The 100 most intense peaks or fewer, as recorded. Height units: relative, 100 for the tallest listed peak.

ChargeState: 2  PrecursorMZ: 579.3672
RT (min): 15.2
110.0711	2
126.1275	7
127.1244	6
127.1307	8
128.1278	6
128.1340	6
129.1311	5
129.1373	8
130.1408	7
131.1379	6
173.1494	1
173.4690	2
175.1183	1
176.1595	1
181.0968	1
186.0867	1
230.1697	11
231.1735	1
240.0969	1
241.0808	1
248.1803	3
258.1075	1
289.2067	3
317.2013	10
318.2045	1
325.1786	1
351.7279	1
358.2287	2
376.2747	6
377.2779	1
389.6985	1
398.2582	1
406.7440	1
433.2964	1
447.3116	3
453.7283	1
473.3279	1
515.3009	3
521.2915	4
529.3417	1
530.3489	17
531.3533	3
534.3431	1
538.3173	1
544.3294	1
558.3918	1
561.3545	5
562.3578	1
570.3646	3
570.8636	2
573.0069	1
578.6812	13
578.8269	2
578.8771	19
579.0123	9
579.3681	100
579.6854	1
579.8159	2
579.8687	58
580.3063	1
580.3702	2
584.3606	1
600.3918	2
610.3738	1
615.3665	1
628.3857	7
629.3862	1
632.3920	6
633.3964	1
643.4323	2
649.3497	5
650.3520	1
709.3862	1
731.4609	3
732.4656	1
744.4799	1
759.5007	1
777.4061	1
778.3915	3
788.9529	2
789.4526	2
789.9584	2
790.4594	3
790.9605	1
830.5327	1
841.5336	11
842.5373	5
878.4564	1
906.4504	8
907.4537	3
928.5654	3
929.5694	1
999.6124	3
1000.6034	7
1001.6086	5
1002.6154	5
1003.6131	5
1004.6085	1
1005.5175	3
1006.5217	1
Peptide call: (tmt)-SPTLPGK(tmt), probability 0.99
Modifications: a TMT 6/10/11-plex tag on the N-terminus and a TMT 6/10/11-plex tag on K7
Error: -2.0 ppm
Explained intensity: 65%
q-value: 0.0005
Source protein: TeaA receptor TeaR (CTHT_0068370, G0SH19)
Residues: 437-443
Organism: Chaetomium thermophilum
Neutral mass: 1156.720 Da
Matched peaks: 126.1275: tag reporter, 127.1244: tag reporter, 127.1307: tag reporter, 128.1278: tag reporter, 128.1340: tag reporter, 129.1311: tag reporter, 129.1373: tag reporter, 130.1408: tag reporter, 131.1379: tag reporter, 230.1697: whole tag, 231.1735: whole tag iso1, 289.2067: a1, 317.2013: b1, 318.2045: b1 iso1, 376.2747: y1, 377.2779: y1 iso1, 433.2964: y2, 515.3009: b3, 530.3489: y3, 531.3533: y3 iso1, 570.3646: precursor-H2O²⁺, 570.8636: precursor-H2O²⁺ iso1, 579.3681: precursor²⁺, 579.8687: precursor²⁺ iso1, 580.3702: precursor²⁺ iso2, 600.3918: a4, 610.3738: b4-H2O, 628.3857: b4, 629.3862: b4 iso1, 643.4323: y4, 744.4799: y5, 841.5336: y6, 842.5373: y6 iso1

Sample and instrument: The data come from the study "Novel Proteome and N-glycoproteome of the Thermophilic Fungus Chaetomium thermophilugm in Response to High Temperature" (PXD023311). Species: Thermochaetoides thermophila. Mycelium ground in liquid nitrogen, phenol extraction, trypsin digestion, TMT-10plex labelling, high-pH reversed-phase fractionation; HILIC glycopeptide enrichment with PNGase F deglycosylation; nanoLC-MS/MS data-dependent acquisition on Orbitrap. Conditions of this sample: strain: CGMCC 3.17990; material: mycelium; medium: CCM medium; time: 3 days growth; temperature: 30, 50 and 55 °C mixed in one TMT set; fraction: 18. The protease used was trypsin. The mass spectrometer used was Q Exactive Plus, with HCD as the fragmentation method.